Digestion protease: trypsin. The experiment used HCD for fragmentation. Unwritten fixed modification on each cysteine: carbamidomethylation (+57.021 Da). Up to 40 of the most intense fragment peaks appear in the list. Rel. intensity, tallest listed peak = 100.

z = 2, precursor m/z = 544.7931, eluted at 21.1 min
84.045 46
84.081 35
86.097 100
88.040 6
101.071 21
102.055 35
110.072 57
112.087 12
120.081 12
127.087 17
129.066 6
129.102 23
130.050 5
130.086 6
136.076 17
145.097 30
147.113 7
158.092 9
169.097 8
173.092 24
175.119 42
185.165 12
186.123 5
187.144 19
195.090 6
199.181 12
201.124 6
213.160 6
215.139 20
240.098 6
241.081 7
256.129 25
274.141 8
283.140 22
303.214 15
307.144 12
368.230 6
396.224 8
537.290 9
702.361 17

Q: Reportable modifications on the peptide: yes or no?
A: No, none.

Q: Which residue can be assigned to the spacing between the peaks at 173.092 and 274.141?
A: Spacing 101.049 -> threonine (T), residue mass 101.048.

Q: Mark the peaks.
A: [(86.097, "immonium L/I"), (84.081, "immonium K-NH3"), (145.097, "a2"), (256.129, "b3-H2O"), (173.092, "b2"), (129.102, "y1-H2O"), (283.140, "int PAN"), (702.361, "y6"), (307.144, "y2"), (274.141, "b3"), (396.224, "int IPAN"), (147.113, "y1"), (130.086, "y1-NH3")]

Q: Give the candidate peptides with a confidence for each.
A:
- TATIPANLCK | very strong

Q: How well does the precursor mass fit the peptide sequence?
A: The calculated m/z equals 544.7921; accordingly, the error equals +1.9 ppm.

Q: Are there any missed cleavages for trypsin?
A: No.